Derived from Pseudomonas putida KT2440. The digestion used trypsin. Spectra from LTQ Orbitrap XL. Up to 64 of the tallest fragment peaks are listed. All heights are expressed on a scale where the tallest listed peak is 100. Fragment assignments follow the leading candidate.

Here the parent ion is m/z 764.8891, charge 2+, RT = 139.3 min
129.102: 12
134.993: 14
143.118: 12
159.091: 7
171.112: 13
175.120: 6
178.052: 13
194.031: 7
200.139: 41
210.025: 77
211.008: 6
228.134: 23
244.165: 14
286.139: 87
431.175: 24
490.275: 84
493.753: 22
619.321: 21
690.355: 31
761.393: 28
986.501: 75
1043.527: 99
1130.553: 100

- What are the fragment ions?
  143.118 is a2 | 171.112 is b2 | 175.120 is y1 | 286.139 is b3 | 490.275 is y4 | 493.753 is y9++ | 619.321 is y5 | 690.355 is y6 | 761.393 is y7 | 986.501 is y9 | 1043.527 is y10 | 1130.553 is y11

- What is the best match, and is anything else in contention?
  GLDLSGPQAAEPAFR (almost certain, 99%)

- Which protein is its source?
  Anthranilate synthase component 1 (trpE, Q88QS1), residues 204 to 218.

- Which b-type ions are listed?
  b2 and b3.

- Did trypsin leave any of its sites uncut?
  Zero.